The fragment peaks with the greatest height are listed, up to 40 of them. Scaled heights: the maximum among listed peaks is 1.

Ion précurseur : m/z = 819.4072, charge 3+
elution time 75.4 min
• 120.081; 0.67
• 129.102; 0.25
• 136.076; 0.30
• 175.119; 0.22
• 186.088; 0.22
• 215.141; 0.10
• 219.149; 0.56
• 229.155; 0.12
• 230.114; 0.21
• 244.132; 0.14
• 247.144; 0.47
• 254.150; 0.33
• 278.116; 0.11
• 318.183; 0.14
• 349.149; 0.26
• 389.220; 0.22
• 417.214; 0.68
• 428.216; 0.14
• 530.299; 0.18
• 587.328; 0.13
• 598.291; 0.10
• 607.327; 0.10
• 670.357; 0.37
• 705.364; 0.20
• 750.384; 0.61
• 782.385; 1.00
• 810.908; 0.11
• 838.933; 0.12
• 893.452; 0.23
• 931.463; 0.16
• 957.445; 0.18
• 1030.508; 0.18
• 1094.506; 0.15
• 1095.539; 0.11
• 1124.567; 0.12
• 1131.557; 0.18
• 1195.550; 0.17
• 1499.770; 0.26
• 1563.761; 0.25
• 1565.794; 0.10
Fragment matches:
- 175.119: y1
- 957.445: y9
- 1094.506: y10
- 1195.550: y11
- 598.291: y11^2
- 1563.761: y15
- 782.385: y15^2
- 838.933: y16^2
- 931.463: y18^2
- 247.144: b2
- 318.183: b3
- 893.452: b8
- 1499.770: b14
- 750.384: b14^2
- 1030.508: b10-NH3
- 1131.557: b11-NH3
- 219.149: a2
- 186.088: internal AN
- 215.141: internal TI
- 230.114: internal SAA
- 278.116: internal NY
- 349.149: internal ANY
- 120.081: imm(F)
- 136.076: imm(Y)
Peptide call: VFANYANLPGTITHGM[Oxidation]YSSAAVR [90%]
Mods: oxidation on M16 | Monoisotopic mass: 2455.1954 Da | Precursor error: +1.8 ppm | Intensity explained: 68% | Bond coverage: 9 of 22 | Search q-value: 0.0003 | Observed mass: 2455.200 Da | Order not shown by the fragments: V1-F2, N4-Y5, A6-N7, P9-I12, G15-V22

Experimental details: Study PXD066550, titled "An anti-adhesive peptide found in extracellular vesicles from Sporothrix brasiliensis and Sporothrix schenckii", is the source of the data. Biological source: Sporothrix sp. EVs lyophilized, bead-lysed in 8 M urea, reduced (DTT), alkylated (iodoacetamide), trypsin-digested, stage-tip desalted; nanoLC C18 90-min gradient on Orbitrap Exploris 480, DDA with HCD. Protein digestion was performed with trypsin. How were the spectra acquired? On Orbitrap Exploris 480, using HCD.